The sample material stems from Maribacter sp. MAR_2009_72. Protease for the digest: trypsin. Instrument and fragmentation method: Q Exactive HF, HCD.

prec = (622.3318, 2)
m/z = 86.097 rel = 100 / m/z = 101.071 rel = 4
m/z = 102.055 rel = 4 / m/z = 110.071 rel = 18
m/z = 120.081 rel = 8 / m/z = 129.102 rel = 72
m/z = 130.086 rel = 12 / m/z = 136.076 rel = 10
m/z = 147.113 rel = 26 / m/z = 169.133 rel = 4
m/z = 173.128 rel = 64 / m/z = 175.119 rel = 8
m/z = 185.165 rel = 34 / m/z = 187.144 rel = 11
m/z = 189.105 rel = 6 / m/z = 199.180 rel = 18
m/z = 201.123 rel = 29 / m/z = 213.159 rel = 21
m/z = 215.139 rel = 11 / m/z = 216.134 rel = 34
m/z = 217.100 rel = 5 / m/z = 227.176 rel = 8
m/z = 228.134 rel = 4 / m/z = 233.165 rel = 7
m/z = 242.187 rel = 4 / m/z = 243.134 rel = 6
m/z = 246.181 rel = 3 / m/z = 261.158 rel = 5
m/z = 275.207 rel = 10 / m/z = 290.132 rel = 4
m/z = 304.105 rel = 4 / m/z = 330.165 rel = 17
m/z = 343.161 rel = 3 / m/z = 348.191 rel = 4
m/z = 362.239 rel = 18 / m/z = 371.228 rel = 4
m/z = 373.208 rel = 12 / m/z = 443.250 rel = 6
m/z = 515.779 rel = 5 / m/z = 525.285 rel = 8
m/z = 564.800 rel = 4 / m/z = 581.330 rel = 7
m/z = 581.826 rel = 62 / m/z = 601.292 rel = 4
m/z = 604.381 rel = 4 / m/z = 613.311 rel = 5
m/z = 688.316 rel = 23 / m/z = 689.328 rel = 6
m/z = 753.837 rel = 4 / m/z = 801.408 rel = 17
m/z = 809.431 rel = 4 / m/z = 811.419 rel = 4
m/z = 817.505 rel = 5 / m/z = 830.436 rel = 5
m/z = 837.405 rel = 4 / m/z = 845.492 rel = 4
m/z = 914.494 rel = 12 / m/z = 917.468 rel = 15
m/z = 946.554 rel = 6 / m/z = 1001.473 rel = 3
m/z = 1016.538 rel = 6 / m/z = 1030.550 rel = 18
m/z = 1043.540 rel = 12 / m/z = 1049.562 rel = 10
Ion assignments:
y(1) +K	147.113
y(3) +PE	373.208
y(5) +NN	601.292
y(7) +LS	801.408
y(8) +L	914.494
y(9) +E	1043.540
b(2) +SI	201.123
b(3) +E	330.165
b(4) +L	443.250
y(1)-H2O	129.102
y(1)-NH3	130.086
a(2)	173.128
imm. L/I	86.097
imm. E	102.055
Top hit: SIELLSNNPEK, probability 0.99
PTMs: none
Molecular formula: C53H90N14O20
Theoretical neutral mass: 1242.6456 Da
Share of listed intensity explained: 44%
Cleavages seen: 6 of 10
Observed mass: 1242.649 Da
Residues the ladder does not order: S1-I2, L5-S6, P9-E10